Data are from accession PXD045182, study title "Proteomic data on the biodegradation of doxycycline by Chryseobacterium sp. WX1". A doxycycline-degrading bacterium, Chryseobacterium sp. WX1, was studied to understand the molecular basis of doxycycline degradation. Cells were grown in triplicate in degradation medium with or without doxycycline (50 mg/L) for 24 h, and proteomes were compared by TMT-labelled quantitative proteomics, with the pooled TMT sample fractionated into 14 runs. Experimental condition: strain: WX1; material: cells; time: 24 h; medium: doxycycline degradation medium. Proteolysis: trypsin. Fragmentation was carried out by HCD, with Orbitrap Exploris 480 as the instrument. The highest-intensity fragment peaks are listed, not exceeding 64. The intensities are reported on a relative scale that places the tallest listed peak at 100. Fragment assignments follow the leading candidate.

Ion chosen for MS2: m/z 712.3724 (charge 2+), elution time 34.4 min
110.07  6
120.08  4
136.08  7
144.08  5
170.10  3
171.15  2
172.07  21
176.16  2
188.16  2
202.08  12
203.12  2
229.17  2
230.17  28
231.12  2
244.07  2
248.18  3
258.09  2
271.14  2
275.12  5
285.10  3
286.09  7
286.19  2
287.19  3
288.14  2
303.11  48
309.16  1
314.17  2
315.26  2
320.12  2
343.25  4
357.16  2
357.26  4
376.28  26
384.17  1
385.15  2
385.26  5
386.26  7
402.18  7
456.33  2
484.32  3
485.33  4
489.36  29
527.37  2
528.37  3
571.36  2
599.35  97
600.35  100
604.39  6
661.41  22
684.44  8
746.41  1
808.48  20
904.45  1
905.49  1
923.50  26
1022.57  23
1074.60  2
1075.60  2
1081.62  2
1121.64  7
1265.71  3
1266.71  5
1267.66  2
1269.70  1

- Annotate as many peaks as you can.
  y1 +K[TMT6plex] (376.28); y2 +I (489.36); y3 +D (604.39); y4 +G (661.41); y5 +F (808.48); y6 +D (923.50); y7 +V (1022.57); y8 +V (1121.64); b2 +NG (172.07); b3 +M (303.11); b4 +V (402.18); y6-H2O (905.49); b3-H2O (285.10); b3-NH3 (286.09); b4-H2O (384.17); b4-NH3 (385.15); a2 (144.08); a3 (275.12); internal MV-CO (203.12); internal MV (231.12); internal GMV (288.14); internal VVD (314.17); internal DFG (320.12); imm F (120.08); cleaved tag (230.17)

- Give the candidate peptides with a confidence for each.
  NGMVVDFGDIK[TMT6plex]
P(correct): 0.90

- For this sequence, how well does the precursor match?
  Theory gives m/z 712.3763; the error is then -5.4 ppm.